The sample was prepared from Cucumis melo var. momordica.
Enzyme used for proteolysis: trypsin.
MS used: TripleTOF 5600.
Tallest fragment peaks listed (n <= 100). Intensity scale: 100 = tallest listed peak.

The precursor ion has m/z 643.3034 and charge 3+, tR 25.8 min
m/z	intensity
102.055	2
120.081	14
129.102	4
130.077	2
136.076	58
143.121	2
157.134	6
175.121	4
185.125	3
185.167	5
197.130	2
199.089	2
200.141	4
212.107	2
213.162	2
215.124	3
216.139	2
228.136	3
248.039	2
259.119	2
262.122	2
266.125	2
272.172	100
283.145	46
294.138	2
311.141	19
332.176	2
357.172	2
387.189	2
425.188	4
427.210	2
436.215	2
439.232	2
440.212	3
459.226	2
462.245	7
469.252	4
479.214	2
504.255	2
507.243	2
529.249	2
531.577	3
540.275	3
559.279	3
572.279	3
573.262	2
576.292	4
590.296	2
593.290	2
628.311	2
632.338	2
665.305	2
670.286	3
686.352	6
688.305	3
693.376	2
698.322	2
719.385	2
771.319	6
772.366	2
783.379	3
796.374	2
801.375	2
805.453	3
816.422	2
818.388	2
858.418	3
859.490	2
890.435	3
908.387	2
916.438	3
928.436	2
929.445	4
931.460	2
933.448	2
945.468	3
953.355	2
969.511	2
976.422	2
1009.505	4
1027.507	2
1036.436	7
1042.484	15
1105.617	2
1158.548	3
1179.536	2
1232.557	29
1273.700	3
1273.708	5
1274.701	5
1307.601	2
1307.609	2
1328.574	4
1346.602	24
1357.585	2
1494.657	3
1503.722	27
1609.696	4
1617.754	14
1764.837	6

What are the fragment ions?
175.121,y1 +R
272.172,y2 +P
573.262,y5 +GED
686.352,y6 +I
801.375,y7 +D
1042.484,y10 +PSG
1179.536,y11 +H
1307.601,y13 +GA
1503.722,y15 +PV
1617.754,y16 +N
1764.837,y17 +F
311.141,b2 +YF
425.188,b3 +N
1232.557,y12-18
698.322,b14-17^2+
283.145,a2
197.130,internal-PV
228.136,internal-VGA
266.125,internal-GAH
462.245,internal-PVGAH
102.055,imm. E
120.081,imm. F
136.076,imm. Y

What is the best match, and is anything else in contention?
YFNPVGAHPSGDIGEDPR
P(correct): 0.99

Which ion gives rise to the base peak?
m/z 272.172 corresponds to y2, i.e. the last 2 residues (PR), charge 1+.

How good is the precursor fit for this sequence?
By calculation the m/z is 643.3026, which means an error of +1.2 ppm.